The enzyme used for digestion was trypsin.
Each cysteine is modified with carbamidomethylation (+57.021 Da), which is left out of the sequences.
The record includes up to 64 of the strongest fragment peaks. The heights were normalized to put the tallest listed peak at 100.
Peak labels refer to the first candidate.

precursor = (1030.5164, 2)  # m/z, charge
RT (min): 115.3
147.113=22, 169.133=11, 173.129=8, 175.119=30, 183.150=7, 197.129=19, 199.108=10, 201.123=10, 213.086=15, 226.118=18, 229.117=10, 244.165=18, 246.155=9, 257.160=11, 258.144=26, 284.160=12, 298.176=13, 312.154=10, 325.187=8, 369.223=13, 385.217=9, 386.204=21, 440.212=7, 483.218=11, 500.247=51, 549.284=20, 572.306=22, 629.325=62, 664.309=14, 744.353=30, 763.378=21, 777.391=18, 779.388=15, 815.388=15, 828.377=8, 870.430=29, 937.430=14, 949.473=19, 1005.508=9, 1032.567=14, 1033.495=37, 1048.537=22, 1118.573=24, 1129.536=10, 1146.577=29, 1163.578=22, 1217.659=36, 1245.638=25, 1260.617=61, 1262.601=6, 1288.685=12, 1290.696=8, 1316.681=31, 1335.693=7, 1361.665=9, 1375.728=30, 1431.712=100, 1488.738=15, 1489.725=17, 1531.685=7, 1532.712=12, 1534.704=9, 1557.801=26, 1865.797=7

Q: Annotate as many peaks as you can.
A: y1 (147.11), y5 (572.31), y6 (629.33), y7 (744.35), y8 (815.39), b3 (385.22), b4 (500.25), b7 (870.43), b8 (1033.50), b9 (1146.58), b10 (1245.64), b11 (1316.68), b12 (1431.71), b13 (1488.74), y2-H2O (257.16), y2-NH3 (258.14), y3-H2O (386.20), b4-NH3 (483.22), a10 (1217.66), a11 (1288.69), internal LD-CO (201.12), internal GPA (226.12), internal LD (229.12)

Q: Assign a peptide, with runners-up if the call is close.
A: RLDDELQYIVAN(deam)GPAEQK [almost certain]

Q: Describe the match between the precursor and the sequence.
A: Calculated m/z: 1030.5184; error: -1.9 ppm.

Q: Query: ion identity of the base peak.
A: Identity of m/z 1431.712: b12 - the first 12 residues (RLDDELQYIVAN), charge 1+.

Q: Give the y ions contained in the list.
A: y1, y5, y6, y7 and y8.

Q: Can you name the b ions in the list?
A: b3, b4, b7, b8, b9, b10, b11, b12 and b13.